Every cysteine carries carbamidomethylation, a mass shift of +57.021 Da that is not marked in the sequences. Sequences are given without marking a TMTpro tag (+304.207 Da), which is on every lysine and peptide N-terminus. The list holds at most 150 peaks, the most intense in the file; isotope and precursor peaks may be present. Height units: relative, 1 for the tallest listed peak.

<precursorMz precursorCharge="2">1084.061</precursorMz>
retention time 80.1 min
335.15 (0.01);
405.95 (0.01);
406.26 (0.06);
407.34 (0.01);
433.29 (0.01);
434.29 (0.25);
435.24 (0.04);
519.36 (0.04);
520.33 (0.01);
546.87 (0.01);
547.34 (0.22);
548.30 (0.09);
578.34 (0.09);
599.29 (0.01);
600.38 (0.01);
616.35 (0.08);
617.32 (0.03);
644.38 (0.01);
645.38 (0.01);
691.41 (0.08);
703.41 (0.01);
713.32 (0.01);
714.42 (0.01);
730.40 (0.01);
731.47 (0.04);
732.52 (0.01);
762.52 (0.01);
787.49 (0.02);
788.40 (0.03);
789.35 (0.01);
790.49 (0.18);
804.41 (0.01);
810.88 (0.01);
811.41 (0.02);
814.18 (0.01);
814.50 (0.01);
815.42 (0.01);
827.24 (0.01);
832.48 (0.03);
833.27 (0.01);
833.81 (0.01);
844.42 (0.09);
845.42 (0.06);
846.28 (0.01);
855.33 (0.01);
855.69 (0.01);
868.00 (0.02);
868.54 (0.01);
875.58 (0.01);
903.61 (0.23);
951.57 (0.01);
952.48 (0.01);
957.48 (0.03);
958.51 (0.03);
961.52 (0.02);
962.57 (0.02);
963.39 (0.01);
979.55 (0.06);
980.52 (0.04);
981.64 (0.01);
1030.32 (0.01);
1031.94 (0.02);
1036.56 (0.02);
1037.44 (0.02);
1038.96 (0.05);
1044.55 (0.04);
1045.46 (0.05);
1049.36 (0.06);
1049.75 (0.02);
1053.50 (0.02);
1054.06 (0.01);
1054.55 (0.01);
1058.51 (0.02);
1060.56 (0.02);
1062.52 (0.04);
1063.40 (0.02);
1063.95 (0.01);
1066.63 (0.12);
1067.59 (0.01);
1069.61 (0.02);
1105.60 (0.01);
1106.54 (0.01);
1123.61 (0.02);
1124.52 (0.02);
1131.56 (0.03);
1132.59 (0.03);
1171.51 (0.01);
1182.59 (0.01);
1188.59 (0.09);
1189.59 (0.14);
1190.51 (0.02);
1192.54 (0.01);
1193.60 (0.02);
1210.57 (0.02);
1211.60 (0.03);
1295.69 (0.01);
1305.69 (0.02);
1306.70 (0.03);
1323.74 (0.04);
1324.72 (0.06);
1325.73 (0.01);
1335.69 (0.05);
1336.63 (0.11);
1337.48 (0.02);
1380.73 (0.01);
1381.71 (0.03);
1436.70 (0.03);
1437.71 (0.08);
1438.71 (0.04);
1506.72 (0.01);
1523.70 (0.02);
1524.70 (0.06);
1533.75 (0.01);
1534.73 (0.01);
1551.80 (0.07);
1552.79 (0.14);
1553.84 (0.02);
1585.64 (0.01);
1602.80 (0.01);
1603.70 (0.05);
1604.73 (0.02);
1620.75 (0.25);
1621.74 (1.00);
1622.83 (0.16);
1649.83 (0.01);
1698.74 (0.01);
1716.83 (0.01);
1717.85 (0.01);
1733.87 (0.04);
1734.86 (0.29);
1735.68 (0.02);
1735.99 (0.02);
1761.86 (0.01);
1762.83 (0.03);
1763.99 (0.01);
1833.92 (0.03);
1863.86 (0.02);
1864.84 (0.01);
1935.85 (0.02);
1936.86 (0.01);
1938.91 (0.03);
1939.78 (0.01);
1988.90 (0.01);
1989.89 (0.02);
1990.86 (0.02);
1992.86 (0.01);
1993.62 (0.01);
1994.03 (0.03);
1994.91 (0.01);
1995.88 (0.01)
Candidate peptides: {"ELPSTFGSSLGGNPLACR": "near certain"}
PTMs: only the fixed ones
Chemical formula: C87[13C]7H152N24[15N]2O30S
Theoretical neutral mass: 2166.1064 Da
Matched intensity: 33%
Bonds covered: 13 of 17
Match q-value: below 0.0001
Protein's organism: Streptomyces formicae
Observed mass: 2166.107 Da
Order taken from the database: P14-R18
Fragment ions: 434.29 [b1], 435.24 [b1+i], 547.34 [b2], 548.30 [b2+i], 616.35 [y5], 617.32 [y5+i], 731.47 [b4], 732.52 [b4+i], 787.49 [y7], 832.48 [b5], 844.42 [y8], 845.42 [y8+i], 957.48 [y9], 962.57 [b6-NH3], 963.39 [b6-NH3+i], 979.55 [b6], 980.52 [b6+i], 1036.56 [b7], 1037.44 [b7+i], 1044.55 [y10], 1123.61 [b8], 1131.56 [y11], 1188.59 [y12], 1210.57 [b9], 1305.69 [b10-H2O], 1306.70 [b10-NH3], 1323.74 [b10], 1335.69 [y13], 1436.70 [y14], 1437.71 [b12], 1438.71 [b12+i], 1523.70 [y15], 1551.80 [b13], 1603.70 [y16-NH3], 1604.73 [y16-NH3+i], 1620.75 [y16], 1733.87 [y17]

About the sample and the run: The sample analysed here came from Streptomyces formicae. Protease: trypsin. Which instrument and fragmentation? Orbitrap Eclipse and CID. Fragment m/z values are accurate only to about 0.5.